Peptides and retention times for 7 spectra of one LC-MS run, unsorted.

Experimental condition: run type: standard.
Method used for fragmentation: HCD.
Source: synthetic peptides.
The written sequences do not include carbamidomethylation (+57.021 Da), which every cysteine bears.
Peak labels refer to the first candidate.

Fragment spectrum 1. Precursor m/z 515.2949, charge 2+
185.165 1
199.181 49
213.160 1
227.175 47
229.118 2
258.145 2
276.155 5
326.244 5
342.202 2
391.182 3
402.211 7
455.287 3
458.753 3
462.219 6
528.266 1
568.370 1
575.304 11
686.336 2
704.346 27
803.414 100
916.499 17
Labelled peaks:
185.165: internal-LV-CO
199.181: a(2)
213.160: internal-LV
227.175: b(2)
229.118: internal-VE
258.145: y(2)-H2O
276.155: y(2)
326.244: b(3)
342.202: internal-LVE
391.182: y(3)
402.211: y(7)²⁺
455.287: b(4)
458.753: y(8)²⁺
462.219: y(4)
568.370: b(5)
575.304: y(5)
686.336: y(6)-H2O
704.346: y(6)
803.414: y(7)
916.499: y(8)
Call: ILVELADEK
Posterior probability: 99%
Elution time: 34.6 minutes

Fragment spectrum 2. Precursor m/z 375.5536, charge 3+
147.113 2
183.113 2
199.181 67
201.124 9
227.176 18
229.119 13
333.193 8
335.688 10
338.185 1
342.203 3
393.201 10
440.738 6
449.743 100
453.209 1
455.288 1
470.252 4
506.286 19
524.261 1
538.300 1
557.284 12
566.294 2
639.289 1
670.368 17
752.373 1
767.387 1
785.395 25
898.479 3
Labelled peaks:
147.113: y(1)
183.113: internal-LS-H2O
199.181: a(2)
201.124: internal-LS
227.176: b(2)
229.119: internal-LD
333.193: y(2)
335.688: y(5)²⁺
338.185: internal-LSH
342.203: internal-ILD
393.201: y(6)²⁺
440.738: y(7)-H2O²⁺
449.743: y(7)²⁺
453.209: internal-DLSH
455.288: b(4)
470.252: y(3)
506.286: y(8)²⁺
524.261: internal-LSHW
557.284: y(4)
670.368: y(5)
767.387: y(6)-H2O
785.395: y(6)
898.479: y(7)
Call: LILDLSHWK
Posterior probability: 99%
Elution time: 43.3 minutes

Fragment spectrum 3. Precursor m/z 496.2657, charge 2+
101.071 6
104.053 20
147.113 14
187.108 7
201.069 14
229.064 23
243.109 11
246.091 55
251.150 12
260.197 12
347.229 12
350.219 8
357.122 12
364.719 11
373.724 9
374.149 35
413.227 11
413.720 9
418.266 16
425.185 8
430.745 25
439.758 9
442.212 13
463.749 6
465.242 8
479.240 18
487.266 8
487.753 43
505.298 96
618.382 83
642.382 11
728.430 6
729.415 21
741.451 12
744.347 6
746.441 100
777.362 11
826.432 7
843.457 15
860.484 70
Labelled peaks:
101.071: Q immonium
104.053: M immonium
147.113: y(1)
229.064: b(2)-NH3
243.109: internal-NQ
246.091: b(2)
260.197: y(2)
347.229: y(3)
357.122: b(3)-NH3
364.719: y(7)-H2O²⁺
373.724: y(7)²⁺
374.149: b(3)
418.266: y(4)
430.745: y(8)²⁺
487.753: p-NH3²⁺
505.298: y(5)
618.382: y(6)
728.430: y(7)-H2O
729.415: y(7)-NH3
746.441: y(7)
843.457: y(8)-NH3
860.484: y(8)
Call: MNQLSASLK
Posterior probability: 99%
Elution time: 26.4 minutes

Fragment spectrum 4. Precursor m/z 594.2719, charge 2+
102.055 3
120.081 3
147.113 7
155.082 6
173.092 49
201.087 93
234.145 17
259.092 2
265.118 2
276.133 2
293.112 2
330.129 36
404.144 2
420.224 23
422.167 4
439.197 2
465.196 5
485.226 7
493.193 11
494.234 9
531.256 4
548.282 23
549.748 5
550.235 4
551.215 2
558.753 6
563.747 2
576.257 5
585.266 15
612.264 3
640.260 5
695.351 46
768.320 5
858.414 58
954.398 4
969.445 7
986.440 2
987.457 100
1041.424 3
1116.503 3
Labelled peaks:
102.055: E immonium
120.081: F immonium
147.113: y(1)
173.092: a(2)
201.087: b(2)
234.145: y(2)
259.092: internal-EE
265.118: internal-EY-CO
276.133: internal-FQ
293.112: internal-EY
330.129: b(3)
420.224: y(3)
439.197: internal-YFQ
465.196: a(4)
485.226: y(7)-H2O²⁺
493.193: b(4)
494.234: y(7)²⁺
531.256: y(4)-NH3
548.282: y(4)
549.748: y(8)-H2O²⁺
550.235: y(8)-NH3²⁺
558.753: y(8)²⁺
585.266: p-H2O²⁺
612.264: a(5)
640.260: b(5)
695.351: y(5)
768.320: b(6)
858.414: y(6)
954.398: b(7)
969.445: y(7)-H2O
987.457: y(7)
1041.424: b(8)
1116.503: y(8)
Call: AEEYFQWSK
Posterior probability: 99%
Elution time: 34.8 minutes

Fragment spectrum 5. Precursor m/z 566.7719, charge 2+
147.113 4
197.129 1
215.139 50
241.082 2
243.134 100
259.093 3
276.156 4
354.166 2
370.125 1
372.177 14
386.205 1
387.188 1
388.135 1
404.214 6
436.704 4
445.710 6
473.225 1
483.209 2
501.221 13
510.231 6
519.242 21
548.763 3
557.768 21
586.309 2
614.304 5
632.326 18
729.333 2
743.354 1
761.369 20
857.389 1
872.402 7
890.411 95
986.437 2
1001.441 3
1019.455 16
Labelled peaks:
147.113: y(1)
215.139: a(2)
241.082: internal-EE-H2O
243.134: b(2)
259.093: internal-EE
276.156: y(2)
354.166: b(3)-H2O
370.125: internal-EEE-H2O
372.177: b(3)
386.205: y(3)-H2O
387.188: y(3)-NH3
388.135: internal-EEE
404.214: y(3)
436.704: y(7)-H2O²⁺
445.710: y(7)²⁺
473.225: a(4)
483.209: b(4)-H2O
501.221: b(4)
510.231: y(8)²⁺
519.242: y(4)
557.768: p-H2O²⁺
586.309: a(5)
614.304: b(5)
632.326: y(5)
729.333: b(6)
743.354: y(6)-H2O
761.369: y(6)
857.389: b(7)
872.402: y(7)-H2O
890.411: y(7)
986.437: b(8)
1001.441: y(8)-H2O
1019.455: y(8)
Call: LEEELDQEK
Posterior probability: 99%
Elution time: 21.0 minutes

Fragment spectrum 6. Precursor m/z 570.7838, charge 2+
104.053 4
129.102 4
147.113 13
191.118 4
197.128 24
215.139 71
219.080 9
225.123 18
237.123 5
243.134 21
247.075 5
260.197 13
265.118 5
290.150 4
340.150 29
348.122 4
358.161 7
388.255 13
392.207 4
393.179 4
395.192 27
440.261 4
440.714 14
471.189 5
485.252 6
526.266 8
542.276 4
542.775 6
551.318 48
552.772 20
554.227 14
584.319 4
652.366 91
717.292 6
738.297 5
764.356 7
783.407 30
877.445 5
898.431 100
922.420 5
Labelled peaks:
104.053: M immonium
129.102: y(1)-H2O
147.113: y(1)
215.139: a(2)
219.080: internal-DM-CO
225.123: b(2)-H2O
237.123: internal-TY-CO
243.134: b(2)
247.075: internal-DM
260.197: y(2)
265.118: internal-TY
340.150: b(3)-H2O
348.122: internal-DMT
358.161: b(3)
388.255: y(3)
392.207: y(6)²⁺
393.179: internal-TYQ
440.714: y(7)-H2O²⁺
471.189: b(4)-H2O
551.318: y(4)
652.366: y(5)
783.407: y(6)
898.431: y(7)
Call: EIDMTYQLK
Posterior probability: 99%
Elution time: 33.9 minutes

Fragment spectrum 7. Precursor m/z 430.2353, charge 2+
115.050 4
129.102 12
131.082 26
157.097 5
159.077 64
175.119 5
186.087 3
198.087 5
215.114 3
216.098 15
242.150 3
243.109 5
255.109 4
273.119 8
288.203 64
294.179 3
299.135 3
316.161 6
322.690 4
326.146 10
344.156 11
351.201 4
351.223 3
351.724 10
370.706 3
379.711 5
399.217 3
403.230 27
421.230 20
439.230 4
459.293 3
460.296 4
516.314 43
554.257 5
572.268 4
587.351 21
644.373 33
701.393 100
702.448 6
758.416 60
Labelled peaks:
115.050: internal-GG
131.082: a(2)
159.077: b(2)
175.119: y(1)
186.087: internal-GGA
198.087: b(3)-H2O
216.098: b(3)
242.150: internal-GAL
243.109: internal-GGGA
255.109: b(4)-H2O
273.119: b(4)
288.203: y(2)
294.179: y(5)²⁺
316.161: a(5)
322.690: y(6)²⁺
326.146: b(5)-H2O
344.156: b(5)
351.201: y(7)²⁺
370.706: y(8)-H2O²⁺
379.711: y(8)²⁺
403.230: y(3)
421.230: p-H2O²⁺
439.230: b(6)-H2O
516.314: y(4)
554.257: b(7)-H2O
572.268: b(7)
587.351: y(5)
644.373: y(6)
701.393: y(7)
758.416: y(8)
Call: TGGGALDLR
Posterior probability: 99%
Elution time: 25.5 minutes